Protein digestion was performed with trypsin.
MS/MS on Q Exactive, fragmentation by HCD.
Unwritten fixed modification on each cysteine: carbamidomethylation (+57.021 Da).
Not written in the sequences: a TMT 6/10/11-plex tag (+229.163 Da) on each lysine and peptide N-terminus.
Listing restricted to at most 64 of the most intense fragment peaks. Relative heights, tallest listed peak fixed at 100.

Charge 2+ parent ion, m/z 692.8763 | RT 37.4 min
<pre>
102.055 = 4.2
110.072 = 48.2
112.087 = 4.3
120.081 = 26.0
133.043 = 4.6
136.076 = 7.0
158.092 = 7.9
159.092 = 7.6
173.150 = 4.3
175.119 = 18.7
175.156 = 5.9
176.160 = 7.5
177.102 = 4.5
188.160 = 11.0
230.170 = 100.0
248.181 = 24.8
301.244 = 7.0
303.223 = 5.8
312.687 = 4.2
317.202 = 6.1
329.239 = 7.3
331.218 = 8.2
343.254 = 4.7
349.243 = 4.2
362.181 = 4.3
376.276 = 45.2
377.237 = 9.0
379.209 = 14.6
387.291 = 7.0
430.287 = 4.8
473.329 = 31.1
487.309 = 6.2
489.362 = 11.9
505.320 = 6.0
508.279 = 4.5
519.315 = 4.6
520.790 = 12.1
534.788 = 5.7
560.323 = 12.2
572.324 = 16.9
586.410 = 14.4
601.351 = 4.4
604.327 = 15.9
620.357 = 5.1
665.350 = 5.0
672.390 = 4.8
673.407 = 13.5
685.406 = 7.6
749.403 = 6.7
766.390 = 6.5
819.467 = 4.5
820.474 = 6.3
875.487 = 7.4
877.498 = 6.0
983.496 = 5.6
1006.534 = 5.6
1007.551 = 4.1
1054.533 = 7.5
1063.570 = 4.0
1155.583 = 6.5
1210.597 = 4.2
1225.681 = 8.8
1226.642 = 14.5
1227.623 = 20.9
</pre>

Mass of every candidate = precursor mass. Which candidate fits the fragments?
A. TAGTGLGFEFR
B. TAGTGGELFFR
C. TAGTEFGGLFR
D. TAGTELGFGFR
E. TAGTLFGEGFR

(E)
Count the b and y ions that match: 6 for A, 6 for B, 6 for C, 8 for D and 11 for E.

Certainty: 0.99
Labelled peaks: 230.170: cleaved tag; 120.081: imm F; 175.119: y1; 379.209: y3; 673.407: b5; 560.323: b4; 331.218: b1; 158.092: y1-17; 1054.533: y10; 820.474: b6; 877.498: b7; 303.223: a1; 983.496: y9; 1006.534: b8; 362.181: y3-17; 112.087: imm R-17; 102.055: imm E; 1063.570: b9